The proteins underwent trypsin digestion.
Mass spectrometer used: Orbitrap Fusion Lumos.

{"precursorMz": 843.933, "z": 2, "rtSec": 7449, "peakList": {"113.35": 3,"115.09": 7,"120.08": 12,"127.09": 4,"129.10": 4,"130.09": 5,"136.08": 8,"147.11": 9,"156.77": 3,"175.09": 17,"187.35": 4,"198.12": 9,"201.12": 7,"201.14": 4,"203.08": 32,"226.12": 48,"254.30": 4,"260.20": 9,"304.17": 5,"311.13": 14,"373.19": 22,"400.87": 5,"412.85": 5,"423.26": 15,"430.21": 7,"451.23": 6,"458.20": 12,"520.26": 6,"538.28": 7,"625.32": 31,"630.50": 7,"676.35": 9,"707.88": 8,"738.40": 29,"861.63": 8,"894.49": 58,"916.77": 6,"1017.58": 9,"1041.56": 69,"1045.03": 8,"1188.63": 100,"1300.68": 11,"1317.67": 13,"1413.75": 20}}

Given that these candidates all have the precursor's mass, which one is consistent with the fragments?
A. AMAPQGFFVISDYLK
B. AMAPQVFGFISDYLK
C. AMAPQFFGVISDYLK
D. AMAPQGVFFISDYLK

AMAPQFFGVISDYLK, labeled C.

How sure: 99%
Fragment assignments: imm. F = 120.08, y(1)-H2O = 129.10, y(1)-NH3 = 130.09, imm. Y = 136.08, y(1) = 147.11, a(2) = 175.09, internal PQ-CO = 198.12, internal IS = 201.12, b(2) = 203.08, internal PQ = 226.12, y(2) = 260.20, internal FGV = 304.17, internal PQF = 373.19, y(3) = 423.26, internal FFGV = 451.23, y(4) = 538.28, y(5) = 625.32, y(6) = 738.40, y(8) = 894.49, y(9) = 1041.56, y(10) = 1188.63, y(12) = 1413.75